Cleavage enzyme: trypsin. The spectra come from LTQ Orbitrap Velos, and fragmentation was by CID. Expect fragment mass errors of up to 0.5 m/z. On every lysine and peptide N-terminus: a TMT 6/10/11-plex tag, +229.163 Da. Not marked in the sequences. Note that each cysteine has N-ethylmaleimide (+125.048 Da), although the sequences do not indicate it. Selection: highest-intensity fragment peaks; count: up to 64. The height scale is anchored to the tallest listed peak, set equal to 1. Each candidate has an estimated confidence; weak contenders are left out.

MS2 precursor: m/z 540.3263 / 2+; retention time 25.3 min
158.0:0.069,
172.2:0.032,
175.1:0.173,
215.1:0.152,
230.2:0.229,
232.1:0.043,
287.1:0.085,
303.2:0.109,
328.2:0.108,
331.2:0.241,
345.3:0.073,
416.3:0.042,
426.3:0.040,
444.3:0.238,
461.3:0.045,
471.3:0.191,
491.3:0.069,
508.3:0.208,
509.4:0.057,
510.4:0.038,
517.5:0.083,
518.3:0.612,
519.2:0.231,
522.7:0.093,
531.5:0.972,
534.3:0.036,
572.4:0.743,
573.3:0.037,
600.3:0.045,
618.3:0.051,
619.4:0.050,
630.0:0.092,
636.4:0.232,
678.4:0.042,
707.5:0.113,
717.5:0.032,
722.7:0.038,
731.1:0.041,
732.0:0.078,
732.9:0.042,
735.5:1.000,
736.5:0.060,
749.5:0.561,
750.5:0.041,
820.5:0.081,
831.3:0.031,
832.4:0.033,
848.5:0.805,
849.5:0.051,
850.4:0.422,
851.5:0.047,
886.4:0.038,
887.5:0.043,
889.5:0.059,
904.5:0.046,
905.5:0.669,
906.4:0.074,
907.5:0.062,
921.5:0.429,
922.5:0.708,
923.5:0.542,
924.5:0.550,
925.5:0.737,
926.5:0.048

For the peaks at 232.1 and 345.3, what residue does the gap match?
Observed difference: 113.2. Matching residue: leucine or isoleucine (L/I). Residue mass: 113.1.

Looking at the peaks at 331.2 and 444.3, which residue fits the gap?
Between the peaks lies a gap of 113.1, matching leucine or isoleucine (L/I), for which the residue mass is 113.1.

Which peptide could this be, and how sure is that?
#1 TLQYLGR 0.99

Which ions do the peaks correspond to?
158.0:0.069 [y1-NH3],
172.2:0.032 [unknown],
175.1:0.173 [y1],
215.1:0.152 [y2-NH3],
230.2:0.229 [unknown],
232.1:0.043 [y2],
287.1:0.085 [unknown],
303.2:0.109 [a1],
328.2:0.108 [y3-NH3],
331.2:0.241 [b1],
345.3:0.073 [y3],
416.3:0.042 [a2],
426.3:0.040 [b2-H2O],
444.3:0.238 [b2],
461.3:0.045 [unknown],
471.3:0.191 [unknown],
491.3:0.069 [y4-NH3],
508.3:0.208 [y4],
509.4:0.057 [y4 iso1],
510.4:0.038 [unknown],
517.5:0.083 [unknown],
518.3:0.612 [unknown],
519.2:0.231 [unknown],
522.7:0.093 [unknown],
531.5:0.972 [prec-H2O²⁺],
534.3:0.036 [unknown],
572.4:0.743 [b3],
573.3:0.037 [b3 iso1],
600.3:0.045 [unknown],
618.3:0.051 [y5-H2O],
619.4:0.050 [unknown],
630.0:0.092 [unknown],
636.4:0.232 [y5],
678.4:0.042 [unknown],
707.5:0.113 [a4],
717.5:0.032 [b4-H2O],
722.7:0.038 [unknown],
731.1:0.041 [unknown],
732.0:0.078 [unknown],
732.9:0.042 [unknown],
735.5:1.000 [b4],
736.5:0.060 [b4 iso1],
749.5:0.561 [y6],
750.5:0.041 [y6 iso1],
820.5:0.081 [a5],
831.3:0.031 [unknown],
832.4:0.033 [unknown],
848.5:0.805 [b5],
849.5:0.051 [b5 iso1],
850.4:0.422 [unknown],
851.5:0.047 [unknown],
886.4:0.038 [unknown],
887.5:0.043 [b6-H2O],
889.5:0.059 [unknown],
904.5:0.046 [unknown],
905.5:0.669 [b6],
906.4:0.074 [b6 iso1],
907.5:0.062 [unknown],
921.5:0.429 [unknown],
922.5:0.708 [unknown],
923.5:0.542 [unknown],
924.5:0.550 [unknown],
925.5:0.737 [unknown],
926.5:0.048 [unknown]

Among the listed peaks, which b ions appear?
b1, b2, b3, b4, b5 and b6.

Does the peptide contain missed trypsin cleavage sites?
No missed cleavages.